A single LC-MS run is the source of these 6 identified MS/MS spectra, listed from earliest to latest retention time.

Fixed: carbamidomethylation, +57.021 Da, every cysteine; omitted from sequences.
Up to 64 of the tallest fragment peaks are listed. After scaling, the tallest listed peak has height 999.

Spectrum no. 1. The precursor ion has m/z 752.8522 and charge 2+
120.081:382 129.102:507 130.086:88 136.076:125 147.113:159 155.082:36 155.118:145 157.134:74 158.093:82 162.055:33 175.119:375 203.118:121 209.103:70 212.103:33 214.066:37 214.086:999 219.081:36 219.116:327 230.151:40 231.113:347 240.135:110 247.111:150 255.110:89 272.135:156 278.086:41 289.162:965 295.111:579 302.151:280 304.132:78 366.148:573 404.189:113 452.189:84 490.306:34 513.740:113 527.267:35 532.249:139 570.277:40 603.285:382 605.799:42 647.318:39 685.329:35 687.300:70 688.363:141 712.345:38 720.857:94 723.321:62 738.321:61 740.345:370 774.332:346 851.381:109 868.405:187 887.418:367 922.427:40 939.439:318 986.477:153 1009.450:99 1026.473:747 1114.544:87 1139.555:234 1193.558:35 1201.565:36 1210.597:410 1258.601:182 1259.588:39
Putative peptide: FM[Oxidation]ALSAQHAQDNR (very high, 99%)
Mass error: +0.7 ppm | Protein's organism: Treponema denticola
Ions assigned: 289.162 [y2]; 1026.473 [y9]; 295.111 [b2]; 366.148 [b3]; 1210.597 [y11]; 120.081 [Imm-F]; 603.285 [y5]; 175.119 [y1]; 740.345 [y6]; 231.113 [b2-CH4SO]; 939.439 [y8]; 302.151 [b3-CH4SO]; 1139.555 [y10]; 868.405 [y7]; 272.135 [y2-NH3]; 532.249 [y4]; 513.740 [y9++]; 404.189 [y3]; 851.381 [y7-NH3]; 1009.450 [y9-NH3]; 720.857 [p-CH4SO++]; 452.189 [internal-HAQD]; 158.093 [y1-NH3]; 209.103 [internal-HA]; 723.321 [y6-NH3]; 605.799 [y11++]; 570.277 [y10++]; 219.081 [internal-M[Oxidation]A]; 1193.558 [y11-NH3]

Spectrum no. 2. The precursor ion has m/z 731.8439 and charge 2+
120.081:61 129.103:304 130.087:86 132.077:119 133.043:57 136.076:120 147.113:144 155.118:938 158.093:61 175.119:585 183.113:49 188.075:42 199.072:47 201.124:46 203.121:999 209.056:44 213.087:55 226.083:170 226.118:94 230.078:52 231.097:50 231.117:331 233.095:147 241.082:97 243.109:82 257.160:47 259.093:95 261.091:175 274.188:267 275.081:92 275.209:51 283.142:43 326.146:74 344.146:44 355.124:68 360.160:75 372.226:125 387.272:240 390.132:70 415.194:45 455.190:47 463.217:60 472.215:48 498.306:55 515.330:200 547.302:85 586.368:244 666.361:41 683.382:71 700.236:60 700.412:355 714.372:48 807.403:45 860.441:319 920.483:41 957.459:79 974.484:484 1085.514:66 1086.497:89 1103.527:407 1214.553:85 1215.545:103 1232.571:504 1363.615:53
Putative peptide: VMEENCNAQIVR (very high, 99%)
Mass error: +1.9 ppm | Protein's organism: Treponema denticola
Ions assigned: 203.121 [a2]; 175.119 [y1]; 1232.571 [y10]; 974.484 [y8]; 1103.527 [y9]; 700.412 [y6]; 231.117 [b2]; 860.441 [y7]; 274.188 [y2]; 586.368 [y5]; 387.272 [y3]; 515.330 [y4]; 261.091 [internal-ME]; 233.095 [internal-ME-CO]; 1215.545 [y10-NH3]; 241.082 [internal-EE-H2O]; 259.093 [internal-EE]; 275.081 [internal-NC]; 1086.497 [y9-NH3]; 1214.553 [y10-H2O]; 957.459 [y8-NH3]; 360.160 [b3]; 683.382 [y6-NH3]; 390.132 [internal-MEE]; 1085.514 [y9-H2O]; 158.093 [y1-NH3]; 133.043 [Imm-C(cam)]; 498.306 [y4-NH3]; 1363.615 [y11]; 231.097 [internal-EE-CO]; 257.160 [y2-NH3]

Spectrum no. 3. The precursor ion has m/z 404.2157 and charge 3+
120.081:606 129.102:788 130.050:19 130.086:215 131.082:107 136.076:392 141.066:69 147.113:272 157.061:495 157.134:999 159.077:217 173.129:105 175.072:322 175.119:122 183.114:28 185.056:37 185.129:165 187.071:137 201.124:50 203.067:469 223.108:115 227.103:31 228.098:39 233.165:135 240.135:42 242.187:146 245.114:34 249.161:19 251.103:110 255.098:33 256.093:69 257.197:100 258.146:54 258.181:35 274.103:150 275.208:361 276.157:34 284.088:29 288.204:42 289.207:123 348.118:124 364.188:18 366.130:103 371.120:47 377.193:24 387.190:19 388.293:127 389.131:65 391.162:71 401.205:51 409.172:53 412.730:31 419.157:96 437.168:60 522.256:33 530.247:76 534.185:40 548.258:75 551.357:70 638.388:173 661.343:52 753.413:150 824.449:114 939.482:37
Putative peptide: ALSDADSYIKK (very high, 99%)
Mass error: +1.0 ppm | Protein's organism: Treponema denticola
Ions assigned: 157.134 [a2]; 129.102 [y1-H2O]; 136.076 [Imm-Y]; 275.208 [y2]; 147.113 [y1]; 130.086 [y1-NH3]; 638.388 [y5]; 185.129 [b2]; 274.103 [internal-SDA]; 753.413 [y6]; 388.293 [y3]; 348.118 [internal-DSY-H2O]; 824.449 [y7]; 366.130 [internal-DSY]; 257.197 [y2-H2O]; 551.357 [y4]; 256.093 [internal-SDA-H2O]; 389.131 [internal-SDAD]; 437.168 [internal-ADSY]; 939.482 [y8]; 258.181 [y2-NH3]; 412.730 [y7++]; 387.190 [b4]; 364.188 [internal-SYI]

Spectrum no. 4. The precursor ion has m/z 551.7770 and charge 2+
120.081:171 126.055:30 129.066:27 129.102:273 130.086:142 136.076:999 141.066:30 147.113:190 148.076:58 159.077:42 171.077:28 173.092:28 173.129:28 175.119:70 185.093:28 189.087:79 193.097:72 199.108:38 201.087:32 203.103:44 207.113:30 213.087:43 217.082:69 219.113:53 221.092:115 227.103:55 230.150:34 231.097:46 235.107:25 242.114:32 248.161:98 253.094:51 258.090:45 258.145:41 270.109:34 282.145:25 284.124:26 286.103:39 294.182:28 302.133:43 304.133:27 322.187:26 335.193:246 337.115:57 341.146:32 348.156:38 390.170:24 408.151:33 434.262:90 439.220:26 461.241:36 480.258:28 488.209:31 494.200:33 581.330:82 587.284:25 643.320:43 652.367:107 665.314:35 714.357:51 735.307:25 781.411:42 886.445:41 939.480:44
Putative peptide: YGTEAFVSTK (very high, 99%)
Mass error: +4.7 ppm | Protein's organism: Treponema denticola
Ions assigned: 136.076 [Imm-Y]; 129.102 [y1-H2O]; 335.193 [y3]; 147.113 [y1]; 120.081 [Imm-F]; 130.086 [y1-NH3]; 221.092 [b2]; 652.367 [y6]; 248.161 [y2]; 434.262 [y4]; 581.330 [y5]; 189.087 [internal-ST]; 193.097 [a2]; 219.113 [internal-AF]; 231.097 [internal-TE]; 203.103 [internal-TE-CO]; 939.480 [y9]; 213.087 [internal-TE-H2O]; 302.133 [internal-TEA]; 159.077 [internal-GT]; 781.411 [y7]; 348.156 [internal-EAF]; 461.241 [y9-H2O++]; 230.150 [y2-H2O]; 201.087 [internal-EA]; 141.066 [internal-GT-H2O]; 173.092 [internal-EA-CO]; 171.077 [internal-ST-H2O]; 304.133 [b3-H2O]; 284.124 [internal-TEA-H2O]

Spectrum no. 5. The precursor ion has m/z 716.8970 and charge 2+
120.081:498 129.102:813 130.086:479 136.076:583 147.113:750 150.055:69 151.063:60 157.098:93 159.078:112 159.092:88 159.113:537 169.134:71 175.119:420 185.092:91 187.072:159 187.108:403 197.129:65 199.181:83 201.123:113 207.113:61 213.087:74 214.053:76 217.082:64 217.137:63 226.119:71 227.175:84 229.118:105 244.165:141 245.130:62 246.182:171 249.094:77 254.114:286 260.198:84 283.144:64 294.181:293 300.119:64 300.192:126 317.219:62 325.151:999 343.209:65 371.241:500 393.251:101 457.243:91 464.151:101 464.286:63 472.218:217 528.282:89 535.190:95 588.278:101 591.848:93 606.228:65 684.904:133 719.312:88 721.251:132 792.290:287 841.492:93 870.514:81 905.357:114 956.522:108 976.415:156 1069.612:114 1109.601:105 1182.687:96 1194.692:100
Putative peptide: SVLLDDRVM[Oxidation]AGIK (high, 90%)
Mass error: +2.7 ppm | Protein's organism: Treponema denticola
Ions assigned: 129.102 [y1-H2O]; 147.113 [y1]; 159.113 [a2]; 130.086 [y1-NH3]; 187.108 [b2]; 300.192 [b3]; 956.522 [y9-CH4SO]; 1109.601 [b11-CH4SO]; 1182.687 [y11-CH4SO]; 841.492 [y8-CH4SO]; 260.198 [y2]; 317.219 [y3]

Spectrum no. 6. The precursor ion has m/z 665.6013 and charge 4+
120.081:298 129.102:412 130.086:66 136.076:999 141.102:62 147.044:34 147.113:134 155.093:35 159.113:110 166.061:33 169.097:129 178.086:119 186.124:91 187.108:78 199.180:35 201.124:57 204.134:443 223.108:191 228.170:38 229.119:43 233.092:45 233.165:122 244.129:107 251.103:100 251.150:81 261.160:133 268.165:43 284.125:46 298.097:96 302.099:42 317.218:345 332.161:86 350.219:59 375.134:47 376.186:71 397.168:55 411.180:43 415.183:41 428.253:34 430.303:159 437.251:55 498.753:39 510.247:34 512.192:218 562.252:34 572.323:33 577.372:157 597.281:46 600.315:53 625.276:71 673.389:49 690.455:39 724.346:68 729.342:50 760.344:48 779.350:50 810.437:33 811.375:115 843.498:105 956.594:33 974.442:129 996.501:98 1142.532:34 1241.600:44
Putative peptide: YSVIHCVDPAVKEGLDADIFIIGK (very high, 99%)
Mass error: +1.3 ppm | Protein's organism: Treponema denticola
Ions assigned: 136.076 [Imm-Y]; 204.134 [y2]; 129.102 [y1-H2O]; 317.218 [y3]; 120.081 [Imm-F]; 512.192 [internal-HCVD]; 223.108 [a2]; 430.303 [y4]; 577.372 [y5]; 147.113 [y1]; 261.160 [internal-IF]; 169.097 [internal-PA]; 974.442 [b8]; 233.165 [internal-IF-CO]; 159.113 [y3++]; 251.103 [b2]; 298.097 [internal-HC]; 186.124 [y2-H2O]; 332.161 [b3-H2O]; 251.150 [internal-IH]; 187.108 [y2-NH3]; 376.186 [internal-DIF]; 130.086 [y1-NH3]; 141.102 [internal-PA-CO]; 350.219 [internal-VIH]; 201.124 [internal-LD-CO]; 437.251 [internal-SVIH]; 397.168 [internal-HCV]; 600.315 [b5]; 760.344 [b6]; 375.134 [internal-CVD]; 284.125 [internal-DPA]; 233.092 [b2-H2O]; 1241.600 [b11]; 268.165 [internal-PAV]; 229.119 [internal-LD]; 411.180 [internal-IHC]; 302.099 [internal-DAD]; 415.183 [internal-EGLD]; 690.455 [y6]; 228.170 [internal-VK]; 428.253 [internal-AVKE]; 510.247 [internal-VIHC]; 1142.532 [b10]; 572.323 [y11-H2O++]

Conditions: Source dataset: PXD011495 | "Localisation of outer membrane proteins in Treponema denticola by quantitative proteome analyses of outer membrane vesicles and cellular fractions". This one is from Treponema denticola ATCC 35405. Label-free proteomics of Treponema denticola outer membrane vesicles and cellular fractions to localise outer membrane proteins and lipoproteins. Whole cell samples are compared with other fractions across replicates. Experimental condition: strain: ATCC 35405. Enzyme used for proteolysis: trypsin. Recorded with HCD fragmentation (instrument: Q Exactive).